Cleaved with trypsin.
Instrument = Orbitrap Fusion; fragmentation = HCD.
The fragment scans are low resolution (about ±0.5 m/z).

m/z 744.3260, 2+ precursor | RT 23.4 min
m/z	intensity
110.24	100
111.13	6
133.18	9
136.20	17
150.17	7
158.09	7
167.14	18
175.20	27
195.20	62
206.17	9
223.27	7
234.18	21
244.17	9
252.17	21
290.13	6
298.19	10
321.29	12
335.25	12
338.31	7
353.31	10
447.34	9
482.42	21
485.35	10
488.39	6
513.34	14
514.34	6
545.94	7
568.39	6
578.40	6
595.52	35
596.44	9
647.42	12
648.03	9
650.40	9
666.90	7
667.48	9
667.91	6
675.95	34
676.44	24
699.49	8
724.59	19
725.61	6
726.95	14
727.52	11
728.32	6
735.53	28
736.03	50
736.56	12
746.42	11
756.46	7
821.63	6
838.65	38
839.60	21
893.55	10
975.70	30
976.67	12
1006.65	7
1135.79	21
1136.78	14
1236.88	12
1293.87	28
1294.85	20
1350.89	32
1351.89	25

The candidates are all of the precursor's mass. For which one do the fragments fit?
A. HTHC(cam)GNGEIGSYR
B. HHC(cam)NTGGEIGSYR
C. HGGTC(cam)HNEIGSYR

Option C.

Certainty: confident
Ions assigned: 195.20 b2; 838.65 y7; 595.52 y5; 675.95 y12++; 1350.89 y12; 975.70 y8; 1293.87 y11; 735.53 precursor-H2O++; 175.20 y1; 1351.89 y12 M+1; 234.18 b3-H2O; 252.17 b3; 1135.79 y9; 839.60 y7 M+1; 482.42 y4; 1294.85 y11 M+1; 724.59 y6; 167.14 a2; 136.20 immonium Y; 1136.78 y9 M+1; 513.34 b5; 976.67 y8 M+1; 321.29 y2-NH3; 335.25 b4-H2O; 1236.88 y10; 647.42 y11++; 746.42 b7-H2O; 353.31 b4; 893.55 b8; 485.35 a5; 447.34 b8++; 650.40 b6; 596.44 y5 M+1; 1006.65 b9; 338.31 y2; 666.90 y12-H2O++; 568.39 y9++; 821.63 y7-NH3; 514.34 b5 M+1; 725.61 y6 M+1; 578.40 y5-NH3; 488.39 y8++